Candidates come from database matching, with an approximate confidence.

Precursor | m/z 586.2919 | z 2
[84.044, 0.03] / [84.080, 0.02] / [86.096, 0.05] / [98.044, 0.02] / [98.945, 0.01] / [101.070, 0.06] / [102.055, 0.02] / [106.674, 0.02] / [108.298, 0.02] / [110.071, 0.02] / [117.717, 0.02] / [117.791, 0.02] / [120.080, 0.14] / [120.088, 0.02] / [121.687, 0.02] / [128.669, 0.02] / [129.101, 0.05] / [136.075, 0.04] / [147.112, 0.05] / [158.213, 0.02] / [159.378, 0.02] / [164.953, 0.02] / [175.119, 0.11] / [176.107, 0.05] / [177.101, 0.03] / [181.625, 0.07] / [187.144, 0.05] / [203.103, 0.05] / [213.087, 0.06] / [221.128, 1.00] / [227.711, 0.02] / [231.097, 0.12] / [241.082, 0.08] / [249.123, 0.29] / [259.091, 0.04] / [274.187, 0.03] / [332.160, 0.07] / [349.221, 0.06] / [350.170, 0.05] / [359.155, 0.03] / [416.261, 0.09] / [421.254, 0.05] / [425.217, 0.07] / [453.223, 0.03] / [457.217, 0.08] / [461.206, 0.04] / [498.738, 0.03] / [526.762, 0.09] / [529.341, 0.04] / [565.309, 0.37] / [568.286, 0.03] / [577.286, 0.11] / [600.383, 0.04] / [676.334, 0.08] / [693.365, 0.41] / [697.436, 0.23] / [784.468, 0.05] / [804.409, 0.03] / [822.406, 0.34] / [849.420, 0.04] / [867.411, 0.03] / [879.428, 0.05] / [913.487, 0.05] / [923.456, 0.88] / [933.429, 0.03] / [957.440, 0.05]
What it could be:
* TFTEQGSFVR (secure)
Calculated mass: 1170.5669 Da
Precursor mass error: +2.0 ppm
Explained intensity: 71%
Backbone bonds with an ion: 7 of 9
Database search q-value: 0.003
Interpreted peaks: 84.04 [imm. E-H2O]; 101.07 [imm. Q]; 102.06 [imm. E]; 120.08 [imm. F]; 175.12 [y1]; 203.10 [internal TE-CO]; 213.09 [internal TE-H2O]; 221.13 [a2]; 231.10 [internal TE]; 249.12 [b2]; 274.19 [y2]; 332.16 [b3-H2O]; 350.17 [b3]; 359.16 [internal TEQ]; 421.25 [y3]; 453.22 [y8-H2O++]; 461.21 [b4-H2O]; 526.76 [y9-H2O++]; 565.31 [y5]; 577.29 [parent-H2O++]; 676.33 [y6-NH3]; 693.37 [y6]; 822.41 [y7]; 923.46 [y8]

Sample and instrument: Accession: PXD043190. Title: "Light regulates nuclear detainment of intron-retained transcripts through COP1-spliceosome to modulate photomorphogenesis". Species sampled: Arabidopsis thaliana. Sample details: genotype: DCS2 overexpression (YFP tag); treatment: immunoprecipitation bait DCS2 (YFP tag). Cleavage enzyme: trypsin. Which instrument and fragmentation? Orbitrap Fusion and HCD.